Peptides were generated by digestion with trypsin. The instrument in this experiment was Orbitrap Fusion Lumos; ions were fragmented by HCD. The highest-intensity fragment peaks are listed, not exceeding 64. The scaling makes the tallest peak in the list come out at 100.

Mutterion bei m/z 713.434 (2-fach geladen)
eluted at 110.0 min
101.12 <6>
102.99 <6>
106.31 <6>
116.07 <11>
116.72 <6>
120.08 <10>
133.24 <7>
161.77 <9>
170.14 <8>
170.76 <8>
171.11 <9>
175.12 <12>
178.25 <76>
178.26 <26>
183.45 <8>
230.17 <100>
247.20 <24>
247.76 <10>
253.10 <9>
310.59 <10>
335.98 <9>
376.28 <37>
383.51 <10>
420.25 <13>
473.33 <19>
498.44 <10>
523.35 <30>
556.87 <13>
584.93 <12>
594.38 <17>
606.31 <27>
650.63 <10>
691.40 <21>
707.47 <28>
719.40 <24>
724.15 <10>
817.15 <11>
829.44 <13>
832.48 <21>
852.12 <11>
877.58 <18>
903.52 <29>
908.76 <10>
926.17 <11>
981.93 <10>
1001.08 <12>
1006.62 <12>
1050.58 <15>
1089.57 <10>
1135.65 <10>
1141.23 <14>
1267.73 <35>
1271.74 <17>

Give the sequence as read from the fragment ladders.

Neutral mass 1424.853 Da (precursor m/z 713.434, 2+).

The y series goes from the C-terminus, and its starting value is water plus a proton (19.018):
y1 376.28: +357.26 = K(+229.16)
y2 523.35: +147.07 = F
y3 594.38: +71.03 = A
y4 707.47: +113.09 = L/I
y6 877.58: +170.11 = possibly A + V, or G + L/I (order not shown)
y7 1006.62: +129.04 = E
End of the y ladder to MH+: 419.24 = W(+3.99) with the terminal +229.16

b ladder (N-terminus first), start = proton (1.007):
b1 420.25: +419.24 = W(+3.99) with the terminal +229.16
b(n) 606.31: +186.06 = possibly W, or A + D, or E + G (order not shown)
b(n) 719.40: +113.09 = L/I
b(n) 832.48: +113.08 = L/I
b(n) 903.52: +71.04 = A
b(n) 1050.58: +147.06 = F
What is left from the last b ion to MH+ less water: 357.27 = K(+229.16)

Between the cleavages of b 606.31 and y 877.58, by the precursor mass: 57.02 = G

The match is (+229.16)-W(+3.99)EGILAFK(+229.16) (calculated mass 1424.843 Da). Note that the steps do not separate L from I.

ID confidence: 0.90
Peak assignments: 376.28 (y_1+); 523.35 (y_2+); 594.38 (y_3+); 707.47 (y_4+); 877.58 (y_6+); 1006.62 (y_7+); 420.25 (b_1+); 606.31 (b_3+); 719.40 (b_4+); 832.48 (b_5+); 903.52 (b_6+); 1050.58 (b_7+); 691.40 (a_4+); 120.08 (F immonium); 230.17 (cleaved tag)